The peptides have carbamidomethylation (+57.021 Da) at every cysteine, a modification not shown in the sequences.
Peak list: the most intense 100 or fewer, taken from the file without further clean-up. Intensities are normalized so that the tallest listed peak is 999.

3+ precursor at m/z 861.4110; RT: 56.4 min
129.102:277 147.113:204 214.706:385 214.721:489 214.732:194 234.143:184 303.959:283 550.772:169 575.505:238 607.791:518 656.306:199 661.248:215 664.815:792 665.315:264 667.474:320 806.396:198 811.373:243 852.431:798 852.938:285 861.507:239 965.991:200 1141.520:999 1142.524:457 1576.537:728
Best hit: IKETHFDTQNNISTM(ox)SAEWVSK (0.90)
Molecular formula: C111H172N30O39S
Explained intensity: 48%
Bonds covered: 7 of 21
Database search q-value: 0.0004
From protein: ATP-dependent DNA/RNA helicase DHX36 (Dhx36, Q8VHK9)
Order not fixed by the main ion series: I1-Q9, S13-M15, S16-V20
Marked peaks: [(147.11, "y1"), (234.14, "y2"), (806.40, "y7"), (1141.52, "y10"), (550.77, "b9++"), (607.79, "b10++"), (664.82, "b11++"), (129.10, "y1-H2O"), (656.31, "b11-NH3++"), (665.32, "b11++ 13C"), (1142.52, "y10 13C")]

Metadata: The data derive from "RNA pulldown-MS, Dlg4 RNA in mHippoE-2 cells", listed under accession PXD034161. The sample analysed here came from Mus musculus. The proteins were cleaved with trypsin. The experiment used Q Exactive HF as its mass spectrometer.